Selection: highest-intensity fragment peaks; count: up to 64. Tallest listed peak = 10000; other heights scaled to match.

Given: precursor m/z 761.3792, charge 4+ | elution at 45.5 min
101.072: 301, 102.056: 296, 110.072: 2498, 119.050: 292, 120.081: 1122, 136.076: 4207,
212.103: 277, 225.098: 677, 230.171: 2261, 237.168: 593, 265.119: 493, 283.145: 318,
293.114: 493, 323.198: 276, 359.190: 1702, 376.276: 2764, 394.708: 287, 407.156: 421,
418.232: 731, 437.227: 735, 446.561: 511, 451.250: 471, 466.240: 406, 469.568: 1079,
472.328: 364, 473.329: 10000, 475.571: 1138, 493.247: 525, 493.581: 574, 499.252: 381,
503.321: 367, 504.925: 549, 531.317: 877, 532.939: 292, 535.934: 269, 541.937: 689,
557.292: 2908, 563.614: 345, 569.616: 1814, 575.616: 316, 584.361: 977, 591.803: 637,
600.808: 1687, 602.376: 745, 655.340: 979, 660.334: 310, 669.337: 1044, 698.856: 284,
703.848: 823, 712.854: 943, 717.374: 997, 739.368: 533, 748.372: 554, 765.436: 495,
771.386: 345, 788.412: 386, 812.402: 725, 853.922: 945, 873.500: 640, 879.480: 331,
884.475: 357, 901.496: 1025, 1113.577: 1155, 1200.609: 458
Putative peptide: [TMT6plex]-TRDDALPDSHSAQTFYENYEPK[TMT6plex]
Estimated probability: 99%
Elemental formula: C128[13C]8H202N32[15N]2O45 | Precursor error: +3.4 ppm | Measured neutral mass: 3041.488 Da | Order not shown by the fragments: T1-D4, P7-D8, F15-E17
Ions assigned: 376.28 is y1; 473.33 is y2; 237.17 is y2^2; 602.38 is y3; 765.44 is y4; 879.48 is y5; 717.37 is b4; 359.19 is b4^2; 788.41 is b5; 394.71 is b5^2; 901.50 is b6; 451.25 is b6^2; 1113.58 is b8; 557.29 is b8^2; 1200.61 is b9; 600.81 is b9^2; 669.34 is b10^2; 446.56 is b10^3; 712.85 is b11^2; 475.57 is b11^3; 748.37 is b12^2; 499.25 is b12^3; 812.40 is b13^2; 541.94 is b13^3; 575.62 is b14^3; 584.36 is y3-18; 771.39 is b5-17; 884.48 is b6-17; 591.80 is b9-18^2; 660.33 is b10-18^2; 703.85 is b11-18^2; 739.37 is b12-18^2; 853.92 is b14-18^2; 873.50 is a6; 225.10 is internal-SH; 265.12 is internal-YE-28; 293.11 is internal-YE; 407.16 is internal-YEN; 101.07 is imm. Q; 102.06 is imm. E; 110.07 is imm. H; 120.08 is imm. F; 136.08 is imm. Y; 230.17 is tag ion

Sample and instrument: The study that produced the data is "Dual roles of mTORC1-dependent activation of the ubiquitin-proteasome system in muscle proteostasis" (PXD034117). Origin (species): Mus musculus. Recorded for this sample: material: skeletal muscle. The digestion used trypsin. The instrument was Q Exactive HF.